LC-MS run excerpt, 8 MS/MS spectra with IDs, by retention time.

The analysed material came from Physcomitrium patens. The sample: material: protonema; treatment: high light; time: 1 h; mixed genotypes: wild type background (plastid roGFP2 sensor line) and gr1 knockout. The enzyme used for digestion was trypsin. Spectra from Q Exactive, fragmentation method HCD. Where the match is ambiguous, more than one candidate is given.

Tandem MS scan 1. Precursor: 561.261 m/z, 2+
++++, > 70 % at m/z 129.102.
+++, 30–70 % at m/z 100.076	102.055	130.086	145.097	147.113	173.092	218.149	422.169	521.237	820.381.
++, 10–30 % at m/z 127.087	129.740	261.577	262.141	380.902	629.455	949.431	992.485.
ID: ATEGEIVC(+57.02)DK [firm, 99%]
Fragment ions:
imm. E 102.06
y1-H2O 129.10
y1-NH3 130.09
a2 145.10
y1 147.11
b2 173.09
y2 262.14
y3 422.17
y4 521.24
y7 820.38
y8 949.43

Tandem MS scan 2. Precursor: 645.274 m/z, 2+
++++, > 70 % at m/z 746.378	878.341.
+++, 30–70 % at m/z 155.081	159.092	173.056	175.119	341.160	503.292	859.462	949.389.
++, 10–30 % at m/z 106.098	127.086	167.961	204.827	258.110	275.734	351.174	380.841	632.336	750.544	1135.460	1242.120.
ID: GPWAGSDEDEAR [good, 90%]
Fragment ions:
a2 127.09
b2 155.08
imm. W 159.09
y1 175.12
b3 341.16
y8 878.34
y9 949.39
y10 1135.46

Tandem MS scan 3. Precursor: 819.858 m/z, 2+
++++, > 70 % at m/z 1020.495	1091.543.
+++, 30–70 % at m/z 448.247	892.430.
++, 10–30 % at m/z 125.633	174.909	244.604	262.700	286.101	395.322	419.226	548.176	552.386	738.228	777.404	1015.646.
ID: DSTDEAQDETVATTR [good, 90%]
Fragment ions:
b3-H2O 286.10
y4 448.25
b5 548.18
y7 777.40
y8 892.43
y9 1020.50
y10 1091.54

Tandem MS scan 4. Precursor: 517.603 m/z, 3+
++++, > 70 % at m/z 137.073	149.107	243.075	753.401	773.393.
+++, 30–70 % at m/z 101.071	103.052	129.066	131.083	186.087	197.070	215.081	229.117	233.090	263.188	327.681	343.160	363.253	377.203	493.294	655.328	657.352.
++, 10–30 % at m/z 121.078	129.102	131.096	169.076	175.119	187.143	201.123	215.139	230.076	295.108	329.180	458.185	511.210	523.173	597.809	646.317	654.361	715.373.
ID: GALDGGLDVPHSEKR [good, 90%]
Fragment ions:
a2 101.07
b2 129.07
y1 175.12
int DGG 230.08
int LDGG 343.16
y6++ 377.20
y11++ 597.81
y12-H2O++ 646.32
y12++ 655.33
y6 753.40

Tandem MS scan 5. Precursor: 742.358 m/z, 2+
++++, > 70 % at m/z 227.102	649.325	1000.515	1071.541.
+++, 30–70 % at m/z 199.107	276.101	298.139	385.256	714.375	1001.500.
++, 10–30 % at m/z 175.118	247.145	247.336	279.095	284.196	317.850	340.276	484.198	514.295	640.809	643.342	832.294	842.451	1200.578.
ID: ADPEAGTQAEEPLR [firm, 99%]
Fragment ions:
y1 175.12
int PE-CO 199.11
int PE 227.10
int PEA 298.14
y3 385.26
b5 484.20
y4 514.30
y12-NH3++ 640.81
y5 643.34
y12++ 649.33
y6 714.38
y7 842.45
y9 1000.52
y10 1071.54
y11 1200.58

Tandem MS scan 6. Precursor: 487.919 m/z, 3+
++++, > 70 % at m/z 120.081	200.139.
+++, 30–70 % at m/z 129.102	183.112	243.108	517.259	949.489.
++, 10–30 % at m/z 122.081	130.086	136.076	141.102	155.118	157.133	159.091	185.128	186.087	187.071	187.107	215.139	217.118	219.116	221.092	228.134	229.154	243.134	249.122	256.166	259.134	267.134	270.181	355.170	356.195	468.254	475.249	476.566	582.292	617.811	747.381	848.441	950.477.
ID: NLADVTTDDELKK [good, 90%]
Fragment ions:
y1-H2O 129.10
y1-NH3 130.09
a2 200.14
b2 228.13
y8++ 475.25
y10++ 582.29
y11++ 617.81
y6 747.38
y7 848.44
y8 949.49

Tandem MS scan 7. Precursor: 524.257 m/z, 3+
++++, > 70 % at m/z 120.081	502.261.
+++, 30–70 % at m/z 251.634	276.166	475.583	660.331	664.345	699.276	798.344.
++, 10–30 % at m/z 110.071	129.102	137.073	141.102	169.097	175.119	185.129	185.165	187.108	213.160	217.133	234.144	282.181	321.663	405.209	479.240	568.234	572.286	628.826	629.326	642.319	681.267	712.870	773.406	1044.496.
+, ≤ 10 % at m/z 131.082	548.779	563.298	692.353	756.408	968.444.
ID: DVDHTMVLGTPETR [firm, 99%]
Fragment ions:
imm. H 110.07
y1 175.12
int VL-CO 185.17
a2 187.11
int VL 213.16
y4++ 251.63
y2 276.17
y6-H2O++ 321.66
y3 405.21
y4 502.26
b5 568.23
y6-H2O 642.32
y6 660.33
b6-H2O 681.27
b6 699.28
b7 798.34
b9 968.44

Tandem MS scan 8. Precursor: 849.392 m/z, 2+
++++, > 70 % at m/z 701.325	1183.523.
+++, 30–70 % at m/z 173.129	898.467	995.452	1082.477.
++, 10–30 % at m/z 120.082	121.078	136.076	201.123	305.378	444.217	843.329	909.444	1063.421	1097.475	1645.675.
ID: SLENATSFFPDEQGR [good, 90%]
Fragment ions:
imm. F 120.08
a2 173.13
b2 201.12
b4 444.22
y6 701.33
y8 995.45
y9 1082.48
y10 1183.52